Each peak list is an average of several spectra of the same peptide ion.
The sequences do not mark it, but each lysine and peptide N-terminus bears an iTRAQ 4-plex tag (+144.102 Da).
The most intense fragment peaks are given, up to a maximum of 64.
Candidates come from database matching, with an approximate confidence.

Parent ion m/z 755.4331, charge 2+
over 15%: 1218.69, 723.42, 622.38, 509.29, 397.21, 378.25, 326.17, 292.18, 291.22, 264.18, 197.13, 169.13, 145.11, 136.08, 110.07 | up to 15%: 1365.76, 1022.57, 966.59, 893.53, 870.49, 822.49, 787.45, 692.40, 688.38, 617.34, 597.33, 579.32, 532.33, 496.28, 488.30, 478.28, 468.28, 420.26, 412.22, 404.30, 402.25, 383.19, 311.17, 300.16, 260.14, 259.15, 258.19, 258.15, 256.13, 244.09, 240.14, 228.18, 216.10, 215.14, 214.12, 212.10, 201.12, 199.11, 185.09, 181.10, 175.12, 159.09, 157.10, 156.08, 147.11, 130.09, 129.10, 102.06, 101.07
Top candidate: FPVEAVTIMSK, firm
Modifications: only the fixed ones; Chemical formula: C64[13C]6H116N14[15N]2O18S; Intensity explained: 69%; Bonds covered: 9 of 10
Peak annotations:
  102.06 imm E
  145.11 whole tag
  169.13 internal PV-CO
  197.13 internal PV
  201.12 internal VT
  215.14 internal TI
  264.18 a1
  291.22 y1
  292.18 b1
  300.16 internal VEA
  326.17 internal PVE
  378.25 y2
  397.21 internal PVEA
  488.30 b3
  496.28 internal PVEAV
  509.29 y3
  597.33 internal PVEAVT
  617.34 b4
  622.38 y4
  688.38 b5
  723.42 y5
  787.45 b6
  822.49 y6
  870.49 b7-H2O
  893.53 y7
  1022.57 y8
  1218.69 y10

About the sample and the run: The material is from Plasmodium falciparum. The fragmentation method was HCD.